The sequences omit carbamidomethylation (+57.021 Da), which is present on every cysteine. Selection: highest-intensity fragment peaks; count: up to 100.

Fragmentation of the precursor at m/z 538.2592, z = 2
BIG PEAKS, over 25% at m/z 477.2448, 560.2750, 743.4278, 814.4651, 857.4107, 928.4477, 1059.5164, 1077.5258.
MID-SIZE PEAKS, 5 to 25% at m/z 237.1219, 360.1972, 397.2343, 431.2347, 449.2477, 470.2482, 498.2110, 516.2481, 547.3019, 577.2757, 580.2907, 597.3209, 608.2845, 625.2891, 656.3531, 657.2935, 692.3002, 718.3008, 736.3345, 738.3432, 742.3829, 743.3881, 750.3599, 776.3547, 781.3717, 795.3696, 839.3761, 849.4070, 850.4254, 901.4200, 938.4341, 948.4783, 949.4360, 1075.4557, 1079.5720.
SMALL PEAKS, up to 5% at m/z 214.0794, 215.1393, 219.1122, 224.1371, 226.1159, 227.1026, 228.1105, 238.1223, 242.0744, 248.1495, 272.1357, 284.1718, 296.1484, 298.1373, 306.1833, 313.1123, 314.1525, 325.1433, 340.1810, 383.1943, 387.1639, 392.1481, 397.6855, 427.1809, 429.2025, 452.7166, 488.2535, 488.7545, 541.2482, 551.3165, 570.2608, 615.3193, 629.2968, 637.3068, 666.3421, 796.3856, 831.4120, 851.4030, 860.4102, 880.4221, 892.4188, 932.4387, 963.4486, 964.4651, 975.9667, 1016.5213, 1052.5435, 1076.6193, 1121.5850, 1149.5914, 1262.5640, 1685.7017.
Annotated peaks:
* 219.1122 = b2
* 272.1357 = y2-NH3
* 298.1373 = DLS(-h2o) internal
* 360.1972 = y3
* 383.1943 = LS(-h2o)EA internal
* 427.1809 = DLS(-h2o)E internal
* 429.2025 = y8++
* 431.2347 = y4
* 516.2481 = b5
* 560.2750 = y5
* 629.2968 = y6
* 742.3829 = y7
* 857.4107 = y8
* 928.4477 = y9
Shortlist: {"FADLS(-h2o)EAANR": "high"}
Elemental formula: C46H70N14O16; Cleavages seen: 7 of 9; Species: Mus musculus; Precursor neutral mass: 1074.504 Da; Order not shown by the fragments: A8-R10

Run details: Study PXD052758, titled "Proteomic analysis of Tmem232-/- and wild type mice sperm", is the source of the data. The sample was obtained from Mus musculus. Recorded for this sample: material: sperm from caudal epididymis; time: 8 weeks old; multiplexed genotypes: Tmem232 knockout and wild type. Protein cleavage by trypsin. Acquisition instrument: timsTOF Pro. The software merged each recognised isotope cluster into one peak at charge 1.